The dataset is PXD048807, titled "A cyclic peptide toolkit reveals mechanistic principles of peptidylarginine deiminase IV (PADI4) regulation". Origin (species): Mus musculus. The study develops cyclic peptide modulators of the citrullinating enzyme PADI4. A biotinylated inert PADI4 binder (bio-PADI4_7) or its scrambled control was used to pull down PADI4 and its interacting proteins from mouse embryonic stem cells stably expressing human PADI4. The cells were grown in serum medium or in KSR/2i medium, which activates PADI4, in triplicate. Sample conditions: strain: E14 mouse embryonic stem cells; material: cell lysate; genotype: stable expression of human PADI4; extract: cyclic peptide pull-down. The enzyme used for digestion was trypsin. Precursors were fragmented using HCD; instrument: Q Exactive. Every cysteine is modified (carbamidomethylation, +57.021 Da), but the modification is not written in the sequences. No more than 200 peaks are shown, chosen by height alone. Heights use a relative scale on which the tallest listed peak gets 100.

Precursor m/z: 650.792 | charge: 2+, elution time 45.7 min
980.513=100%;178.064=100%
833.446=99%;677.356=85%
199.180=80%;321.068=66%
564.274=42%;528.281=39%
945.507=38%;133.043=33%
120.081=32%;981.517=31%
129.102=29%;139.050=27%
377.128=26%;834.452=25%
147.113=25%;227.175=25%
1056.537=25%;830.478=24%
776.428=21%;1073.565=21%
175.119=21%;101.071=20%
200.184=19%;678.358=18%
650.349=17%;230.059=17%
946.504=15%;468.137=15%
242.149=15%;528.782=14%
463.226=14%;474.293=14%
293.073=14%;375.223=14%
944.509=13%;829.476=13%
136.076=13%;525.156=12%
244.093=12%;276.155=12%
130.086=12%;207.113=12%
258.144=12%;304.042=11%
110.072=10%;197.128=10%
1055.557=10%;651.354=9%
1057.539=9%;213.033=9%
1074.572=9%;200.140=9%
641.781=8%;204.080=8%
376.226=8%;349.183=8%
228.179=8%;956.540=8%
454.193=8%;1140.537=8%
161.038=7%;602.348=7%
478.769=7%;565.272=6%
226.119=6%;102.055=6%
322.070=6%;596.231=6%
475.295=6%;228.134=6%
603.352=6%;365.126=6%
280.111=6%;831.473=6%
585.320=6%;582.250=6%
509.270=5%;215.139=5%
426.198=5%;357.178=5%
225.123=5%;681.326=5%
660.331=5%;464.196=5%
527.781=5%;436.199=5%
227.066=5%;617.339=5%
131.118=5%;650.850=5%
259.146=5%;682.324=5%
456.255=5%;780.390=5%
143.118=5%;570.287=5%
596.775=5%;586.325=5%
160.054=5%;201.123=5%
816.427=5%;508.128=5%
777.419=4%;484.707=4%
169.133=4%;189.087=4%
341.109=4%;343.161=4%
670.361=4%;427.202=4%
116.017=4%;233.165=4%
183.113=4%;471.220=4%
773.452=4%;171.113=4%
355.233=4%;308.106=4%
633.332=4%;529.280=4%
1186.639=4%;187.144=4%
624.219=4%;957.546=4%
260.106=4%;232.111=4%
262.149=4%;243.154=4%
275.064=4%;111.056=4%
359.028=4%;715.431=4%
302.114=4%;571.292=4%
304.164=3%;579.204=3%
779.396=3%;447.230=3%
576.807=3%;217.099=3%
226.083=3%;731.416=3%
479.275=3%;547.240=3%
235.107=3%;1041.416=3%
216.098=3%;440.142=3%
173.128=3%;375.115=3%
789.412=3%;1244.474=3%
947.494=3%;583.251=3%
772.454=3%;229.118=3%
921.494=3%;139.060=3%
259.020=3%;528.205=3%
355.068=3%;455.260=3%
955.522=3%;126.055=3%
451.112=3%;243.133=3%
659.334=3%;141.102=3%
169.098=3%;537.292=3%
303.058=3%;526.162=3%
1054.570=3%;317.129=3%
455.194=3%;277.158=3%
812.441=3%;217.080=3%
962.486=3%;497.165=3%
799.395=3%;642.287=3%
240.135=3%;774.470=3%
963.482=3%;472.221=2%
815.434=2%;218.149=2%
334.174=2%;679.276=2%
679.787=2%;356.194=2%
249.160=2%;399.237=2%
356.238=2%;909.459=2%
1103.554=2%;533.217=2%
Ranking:
1) CCFGVLTNSSR: high
Modifications: only the fixed ones | Molecular formula: C52H85N17O18S2 | Monoisotopic mass: 1299.5700 Da | Explained intensity: 35% | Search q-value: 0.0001 | Source protein: Midasin (Mdn1, A2ANY6) | Position in protein: 3061-3071 | Taxon: Mus musculus | Neutral mass: 1299.569 Da | Residues whose order the peaks leave open: none
Labelled peaks: 175.12 is y1+; 262.15 is y2+; 349.18 is y3+; 463.23 is y4+; 564.27 is y5+; 677.36 is y6+; 776.43 is y7+; 833.45 is y8+; 980.51 is y9+; 1140.54 is y10+; 321.07 is b2+; 468.14 is b3+; 525.16 is b4+; 660.33 is y6-NH3+; 815.43 is y8-H2O+; 816.43 is y8-NH3+; 303.06 is b2-H2O+; 133.04 is a1+; 293.07 is a2+; 440.14 is a3+; 497.17 is a4+; 641.78 is parent-H2O++; 304.16 is internal-FGV; 365.13 is internal-CFG; 464.20 is internal-CFGV; 120.08 is immonium F; 322.07 is b2+ 13C; 526.16 is b4+ 13C; 565.27 is y5+ 13C; 642.29 is parent-H2O++ 13C; 678.36 is y6+ 13C; 834.45 is y8+ 13C; 981.52 is y9+ 13C
Probably co-isolated: ILQDGGLQVVEK (2+), giving 147.11 is y1+; 227.18 is b2+; 276.16 is y2+; 355.23 is b3+; 375.22 is y3+; 474.29 is y4+; 602.35 is y5+; 715.43 is y6+; 772.45 is y7+; 829.48 is y8+; 944.51 is y9+